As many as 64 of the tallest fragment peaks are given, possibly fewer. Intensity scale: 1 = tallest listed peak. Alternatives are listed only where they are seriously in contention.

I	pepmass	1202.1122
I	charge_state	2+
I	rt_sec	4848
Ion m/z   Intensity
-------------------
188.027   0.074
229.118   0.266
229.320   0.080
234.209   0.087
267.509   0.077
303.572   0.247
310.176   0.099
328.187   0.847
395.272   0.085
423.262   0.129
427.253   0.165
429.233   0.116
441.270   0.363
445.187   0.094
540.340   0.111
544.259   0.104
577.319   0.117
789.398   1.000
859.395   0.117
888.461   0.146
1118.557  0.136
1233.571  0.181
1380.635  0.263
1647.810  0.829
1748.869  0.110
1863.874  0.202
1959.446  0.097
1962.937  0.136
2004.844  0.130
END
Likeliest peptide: EVVIVDTPGLFDTEVPDSETLK
Estimated probability: 99%
Error: -0.3 ppm; Explained intensity: 81%; Backbone bonds with an ion: 12 of 21; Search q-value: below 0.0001
Peak assignments:
  229.118 b2
  310.176 b3-H2O
  328.187 b3
  423.262 b4-H2O
  427.253 internal-VIVD
  429.233 internal-IVDT
  441.270 b4
  540.340 b5
  577.319 y5
  789.398 y7
  888.461 y8
  1118.557 y10
  1233.571 y11
  1380.635 y12
  1647.810 y15
  1748.869 y16
  1863.874 y17
  1962.937 y18

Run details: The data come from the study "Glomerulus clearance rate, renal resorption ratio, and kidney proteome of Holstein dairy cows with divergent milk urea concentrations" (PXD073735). The sample originates from Bos taurus. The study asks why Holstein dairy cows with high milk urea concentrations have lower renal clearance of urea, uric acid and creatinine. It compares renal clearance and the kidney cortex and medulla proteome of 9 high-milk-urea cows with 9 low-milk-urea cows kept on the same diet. Proteolysis: trypsin. Analysis was carried out on Q Exactive HF.